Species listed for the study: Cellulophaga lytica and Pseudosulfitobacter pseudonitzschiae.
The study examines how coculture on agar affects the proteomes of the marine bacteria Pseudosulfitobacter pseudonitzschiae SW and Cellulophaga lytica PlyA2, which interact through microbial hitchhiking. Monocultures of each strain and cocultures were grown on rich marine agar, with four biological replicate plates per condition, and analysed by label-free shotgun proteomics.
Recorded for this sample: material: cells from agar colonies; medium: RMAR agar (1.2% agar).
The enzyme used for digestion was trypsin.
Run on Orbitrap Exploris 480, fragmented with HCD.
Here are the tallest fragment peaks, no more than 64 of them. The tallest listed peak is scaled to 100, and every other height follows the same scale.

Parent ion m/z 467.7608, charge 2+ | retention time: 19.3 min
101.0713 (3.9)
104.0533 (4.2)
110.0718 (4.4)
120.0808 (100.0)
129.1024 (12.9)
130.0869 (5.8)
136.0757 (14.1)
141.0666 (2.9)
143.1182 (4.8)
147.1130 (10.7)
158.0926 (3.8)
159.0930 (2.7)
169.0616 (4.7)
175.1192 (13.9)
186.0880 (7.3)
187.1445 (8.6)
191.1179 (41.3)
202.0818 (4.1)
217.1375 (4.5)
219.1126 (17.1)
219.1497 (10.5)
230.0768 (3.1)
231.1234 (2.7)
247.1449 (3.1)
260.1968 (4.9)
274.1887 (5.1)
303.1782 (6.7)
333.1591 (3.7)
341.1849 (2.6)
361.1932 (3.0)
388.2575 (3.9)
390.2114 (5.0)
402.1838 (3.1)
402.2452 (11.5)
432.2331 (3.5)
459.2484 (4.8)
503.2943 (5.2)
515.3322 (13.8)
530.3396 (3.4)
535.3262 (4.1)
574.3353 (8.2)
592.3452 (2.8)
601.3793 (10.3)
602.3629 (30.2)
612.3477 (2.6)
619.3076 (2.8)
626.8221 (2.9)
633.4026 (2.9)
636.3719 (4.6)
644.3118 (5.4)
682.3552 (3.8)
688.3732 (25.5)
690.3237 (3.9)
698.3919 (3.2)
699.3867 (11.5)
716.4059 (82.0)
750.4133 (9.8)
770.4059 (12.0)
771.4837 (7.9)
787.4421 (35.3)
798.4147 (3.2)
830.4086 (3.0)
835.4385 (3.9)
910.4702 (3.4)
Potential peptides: {"FANSLQVR": "near certain, 99%"}
PTMs: none
Formula: C41H67N13O12
Precursor error: +4.1 ppm
Cleavages seen: 7 of 7
Observed mass: 933.507 Da
Stretches of unproven order: none
What each peak is:
imm Q	101.0713
imm F	120.0808
y1-NH3	158.0926
y1	175.1192
internal-AN	186.0880
a2	191.1179
internal-NS	202.0818
b2	219.1126
y2	274.1887
b3	333.1591
b4-H2O	402.1838
y3	402.2452
precursor-NH3 2+	459.2484
y4	515.3322
y5	602.3629
b6-NH3	644.3118
y6-H2O	698.3919
y6-NH3	699.3867
y6	716.4059
y7-NH3	770.4059
y7	787.4421